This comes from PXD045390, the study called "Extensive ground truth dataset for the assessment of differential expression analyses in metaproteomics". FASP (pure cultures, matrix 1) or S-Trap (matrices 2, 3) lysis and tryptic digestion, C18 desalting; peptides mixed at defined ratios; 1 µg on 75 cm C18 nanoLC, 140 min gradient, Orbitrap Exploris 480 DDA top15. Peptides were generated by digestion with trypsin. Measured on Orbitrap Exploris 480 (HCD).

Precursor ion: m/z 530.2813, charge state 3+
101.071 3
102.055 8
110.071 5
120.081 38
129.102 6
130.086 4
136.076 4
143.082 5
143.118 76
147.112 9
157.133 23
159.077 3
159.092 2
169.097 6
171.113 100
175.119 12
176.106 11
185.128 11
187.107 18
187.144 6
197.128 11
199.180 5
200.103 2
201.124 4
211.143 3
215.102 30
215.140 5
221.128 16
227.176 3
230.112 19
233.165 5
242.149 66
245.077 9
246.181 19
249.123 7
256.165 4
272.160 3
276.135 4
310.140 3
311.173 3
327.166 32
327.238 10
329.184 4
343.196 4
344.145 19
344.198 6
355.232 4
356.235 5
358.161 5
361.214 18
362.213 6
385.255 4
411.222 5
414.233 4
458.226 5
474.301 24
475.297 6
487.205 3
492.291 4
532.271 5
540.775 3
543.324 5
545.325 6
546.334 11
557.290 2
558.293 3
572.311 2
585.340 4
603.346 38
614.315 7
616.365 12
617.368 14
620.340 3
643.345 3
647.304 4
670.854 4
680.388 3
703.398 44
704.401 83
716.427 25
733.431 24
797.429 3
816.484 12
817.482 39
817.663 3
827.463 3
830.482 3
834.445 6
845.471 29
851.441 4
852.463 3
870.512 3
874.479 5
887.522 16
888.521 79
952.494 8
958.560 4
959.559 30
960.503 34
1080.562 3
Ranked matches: {"FTLFQTGNHGTPIR": "90%"}
Mods: none
Formula: C72H109N21O20
Explained intensity: 10%
Bonds covered: 9 of 13
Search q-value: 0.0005
Measured neutral mass: 1587.822 Da
Annotation:
  101.071 imm Q
  110.071 imm H
  120.081 imm F
  175.119 y1
  221.128 a2
  249.123 b2
  344.198 b3-H2O
  362.213 b3
  385.255 y3
  532.271 y10-NH3^2+
  540.775 y10^2+
  543.324 y5
  614.315 y11^2+
  670.854 y12^2+
  680.388 y6
  851.441 y8
  952.494 y9
  1080.562 y10
Likely also present: VAALSAAIDVK, 2+, precursor 529.32. Ions: y1 147.112, b2 171.113, b3 242.149, y2 246.181, b4 355.232, y5 545.325, y6 616.365, y7 703.398, y8 816.484, y9 887.522, y10 958.560